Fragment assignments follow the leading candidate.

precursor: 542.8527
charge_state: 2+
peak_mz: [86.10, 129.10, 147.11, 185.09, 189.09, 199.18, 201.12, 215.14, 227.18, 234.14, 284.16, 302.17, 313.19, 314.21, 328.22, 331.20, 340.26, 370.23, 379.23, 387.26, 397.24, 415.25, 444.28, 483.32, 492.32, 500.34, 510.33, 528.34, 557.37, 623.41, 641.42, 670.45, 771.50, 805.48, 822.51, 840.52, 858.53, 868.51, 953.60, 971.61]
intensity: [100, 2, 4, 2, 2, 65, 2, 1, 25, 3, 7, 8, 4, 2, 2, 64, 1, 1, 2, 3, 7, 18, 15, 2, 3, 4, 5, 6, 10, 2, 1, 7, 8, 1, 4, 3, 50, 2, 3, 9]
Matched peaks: [(86.10, "imm. L/I"), (129.10, "y1-H2O"), (147.11, "y1"), (185.09, "internal PS"), (189.09, "internal ST"), (199.18, "a2"), (201.12, "internal LS"), (215.14, "internal TL"), (227.18, "b2"), (234.14, "y2"), (284.16, "internal LST-H2O"), (302.17, "internal LST"), (313.19, "y3-H2O"), (314.21, "b3"), (328.22, "internal TLL"), (331.20, "y3"), (340.26, "internal LLL"), (387.26, "a4"), (397.24, "b4-H2O"), (415.25, "b4"), (444.28, "y4"), (500.34, "a5"), (510.33, "b5-H2O"), (528.34, "b5"), (557.37, "y5"), (623.41, "b6-H2O"), (641.42, "b6"), (670.45, "y6"), (771.50, "y7"), (840.52, "y8-H2O"), (858.53, "y8"), (953.60, "y9-H2O"), (971.61, "y9")]
Candidate: ILSTLLLPSK (almost certain, 99%)
Modified residues: none
Molecular formula: C51H93N11O14
Monoisotopic mass: 1083.6903 Da
Matched intensity: 97%
Cleavages seen: 9 of 9
Species: Candidatus Nitrosocaldus
Order not shown by the fragments: none

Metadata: The sample comes from Candidatus Nitrosocaldus cavascurensis. The enzyme used for digestion was trypsin. The mass spectrometer was Q Exactive HF. Fragment m/z values are singly charged equivalents where a charge could be assigned, and as recorded otherwise.